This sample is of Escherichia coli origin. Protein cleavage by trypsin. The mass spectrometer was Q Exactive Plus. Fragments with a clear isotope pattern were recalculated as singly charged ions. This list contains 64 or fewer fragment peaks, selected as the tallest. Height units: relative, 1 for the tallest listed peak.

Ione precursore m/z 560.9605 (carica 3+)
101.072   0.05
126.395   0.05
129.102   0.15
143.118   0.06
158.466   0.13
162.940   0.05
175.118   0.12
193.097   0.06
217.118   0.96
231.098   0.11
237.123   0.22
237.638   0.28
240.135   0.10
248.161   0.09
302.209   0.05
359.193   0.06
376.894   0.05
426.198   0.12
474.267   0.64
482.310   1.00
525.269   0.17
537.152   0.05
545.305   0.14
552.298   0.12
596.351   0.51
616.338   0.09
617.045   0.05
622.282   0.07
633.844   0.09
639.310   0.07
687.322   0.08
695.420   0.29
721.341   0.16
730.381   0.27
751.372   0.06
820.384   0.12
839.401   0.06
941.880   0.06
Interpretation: ATQHLAESINAAPTTR (90%)
Mods: none; Monoisotopic mass: 1679.8591 Da; Precursor error: +0.3 ppm; Explained intensity: 27%; Cleavages seen: 6 of 15; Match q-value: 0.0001
Peak identities: 474.267 = y4, 237.638 = y4²⁺, 730.381 = y7, 545.305 = y5, 175.118 = y1, 820.384 = b8-H2O, 240.135 = internal AAP, 616.338 = y6, 751.372 = b7, 101.072 = immonium Q